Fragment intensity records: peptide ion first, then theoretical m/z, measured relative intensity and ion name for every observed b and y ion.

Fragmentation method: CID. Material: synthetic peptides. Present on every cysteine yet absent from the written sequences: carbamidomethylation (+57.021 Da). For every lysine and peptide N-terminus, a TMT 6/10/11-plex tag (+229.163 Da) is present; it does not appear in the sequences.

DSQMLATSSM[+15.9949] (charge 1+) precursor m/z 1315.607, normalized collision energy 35
875.449:100 b6;804.412:75 b5;976.497:70 b7
691.328:49 b4;1063.529:35 b8;1150.561:31 b9
560.288:22 b3;432.229:4 b2;971.417:3 y9

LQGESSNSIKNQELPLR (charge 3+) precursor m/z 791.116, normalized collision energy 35
937.505:100 b13^2;994.047:54 b14^2;498.340:41 y4
1015.047:35 y16^2;857.986:33 y13^2;1099.115:26 b16^2
872.983:20 b12^2;951.018:20 y15^2;751.933:18 b10^2
755.441:18 y6;657.377:17 b4;343.254:11 b1
385.256:11 y3;869.484:11 y7;471.313:10 b2
613.875:7 y8^2;713.933:7 y10^2;814.470:7 y12^2
770.954:6 y11^2;922.507:6 y14^2;1226.742:6 y8
670.417:5 y9^2;744.409:5 b5;808.954:5 b11^2
945.484:5 b7;1032.516:5 b8;1042.573:5 b15^2
627.382:4 y5;831.441:4 b6;1145.600:4 b9
528.334:2 b3;1426.858:1 y10

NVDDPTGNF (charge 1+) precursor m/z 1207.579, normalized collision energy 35
673.335:100 b4;558.308:27 b3;1042.500:16 b8
443.282:4 b2;871.436:4 b6;928.457:4 b7
344.213:2 b1;535.251:1 y5;770.388:1 b5

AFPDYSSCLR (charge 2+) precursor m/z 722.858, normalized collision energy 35
785.361:100 y6;660.355:89 b4;997.441:62 y8
448.234:34 y3;301.207:23 b1;1144.509:21 y9
823.419:7 b5;910.451:6 b6;1157.513:6 b8
900.388:5 y7;1270.598:5 b9;535.266:3 y4
622.298:3 y5;572.758:2 y9^2;288.203:1 y2

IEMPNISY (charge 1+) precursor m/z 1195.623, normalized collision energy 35
603.337:100 b3;927.517:98 b6;472.297:70 b2
1014.549:68 b7;814.433:62 b5;593.293:9 y5
343.254:6 b1;724.333:6 y6;700.390:5 b4
853.376:1 y7

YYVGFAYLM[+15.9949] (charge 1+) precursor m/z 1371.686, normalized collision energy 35
1206.640:100 b8;1093.556:96 b7;930.492:71 b6
859.455:42 b5;655.365:25 b3;712.387:18 b4
556.297:16 b2;979.459:5 y8;393.234:2 b1
816.396:2 y7;717.328:1 y6

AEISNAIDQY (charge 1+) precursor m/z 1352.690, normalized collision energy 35
1043.557:100 b8;1171.616:39 b9;815.446:38 b6
928.530:35 b7;744.409:20 b5;543.334:11 b3
430.250:9 b2;630.366:8 b4

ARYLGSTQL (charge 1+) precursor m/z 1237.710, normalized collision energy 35
1106.616:100 b8;978.557:40 b7;457.308:25 b2
937.510:19 y8;733.456:14 b4;790.477:13 b5
877.509:13 b6;620.372:12 b3;781.409:4 y7
618.346:2 y6

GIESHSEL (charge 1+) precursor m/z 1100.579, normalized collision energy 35
969.484:100 b7;753.409:51 b5;529.318:44 b3
840.441:44 b6;616.350:32 b4;400.276:7 b2
701.310:4 y6;814.394:3 y7;485.235:2 y4
572.267:2 y5

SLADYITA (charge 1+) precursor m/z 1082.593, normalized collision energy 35
892.498:100 b6;616.350:79 b4;779.414:69 b5
993.545:68 b7;501.323:8 b3;430.286:5 b2
653.314:3 y6;317.202:2 b1